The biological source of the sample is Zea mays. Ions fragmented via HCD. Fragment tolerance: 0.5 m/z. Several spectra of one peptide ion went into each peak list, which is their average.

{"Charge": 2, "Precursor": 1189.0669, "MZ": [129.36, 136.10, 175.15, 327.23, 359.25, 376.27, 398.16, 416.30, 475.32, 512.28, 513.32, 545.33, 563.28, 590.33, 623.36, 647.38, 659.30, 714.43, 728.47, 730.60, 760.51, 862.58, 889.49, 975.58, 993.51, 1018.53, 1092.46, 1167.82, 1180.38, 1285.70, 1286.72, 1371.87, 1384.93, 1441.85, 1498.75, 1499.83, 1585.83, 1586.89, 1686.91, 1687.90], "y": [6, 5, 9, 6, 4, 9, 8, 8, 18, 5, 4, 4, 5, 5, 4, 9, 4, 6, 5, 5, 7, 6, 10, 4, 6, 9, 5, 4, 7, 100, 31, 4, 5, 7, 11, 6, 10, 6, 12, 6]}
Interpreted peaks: 175.15 y1, 327.23 b4-H2O, 359.25 y3-NH3, 376.27 y3, 398.16 b5-H2O, 416.30 b5, 475.32 y4, 545.33 b6-H2O, 563.28 b6, 590.33 y5, 647.38 y6, 760.51 y7, 862.58 b9-NH3, 889.49 y8, 975.58 b11-H2O, 993.51 b11, 1018.53 y9, 1092.46 b12, 1180.38 precursor-H2O(2+), 1285.70 y12, 1286.72 y12 M+1, 1441.85 y14, 1498.75 y15, 1499.83 y15 M+1, 1585.83 y16, 1586.89 y16 M+1, 1686.91 y17, 1687.90 y17 M+1
Leading candidate: DGTAAFQTSGGVPGLEEIGDVSNR (confidence 99%)
Mods: none
Elemental formula: C99H157N29O39
Calculated monoisotopic mass: 2376.1193 Da
Share of listed intensity explained: 85%
Cleavages seen: 16 of 23
Order taken from the database: D1-A5, P13-L15, S22-N23